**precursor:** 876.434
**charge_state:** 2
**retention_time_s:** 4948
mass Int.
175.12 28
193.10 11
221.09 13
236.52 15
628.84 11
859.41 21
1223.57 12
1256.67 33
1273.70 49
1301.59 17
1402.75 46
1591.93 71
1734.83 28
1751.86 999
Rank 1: GYEEPDRYIVVGAQR
How sure: 90%
Calculated mass: 1750.8638 Da; Bonds covered: 4 of 14; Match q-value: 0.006; Organism: Rattus norvegicus; Precursor neutral mass: 1750.853 Da; Stretches of unproven order: G1-Y2, P5-Q14
Fragment annotation:
p	1751.86
y11	1273.70
y12	1402.75
y11-NH3	1256.67
y1	175.12
b2	221.09
a2	193.10
y11-NH3^2	628.84

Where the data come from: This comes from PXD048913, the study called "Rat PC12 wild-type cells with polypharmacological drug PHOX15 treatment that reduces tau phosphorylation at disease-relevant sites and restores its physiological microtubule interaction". Sampled organism(s): Rattus norvegicus. The study tests whether the 2-phenyloxazole compound PHOX15, which inhibits tau aggregation and the tau kinases GSK3β and Cdk5, changes protein levels and phosphorylation in neuronal cells. Neuronally differentiated rat PC12 cells were treated with PHOX15 or DMSO carrier and analysed by label-free proteomics and TiO2-enriched phosphoproteomics. Proteolysis: trypsin. Spectrometer: Q Exactive.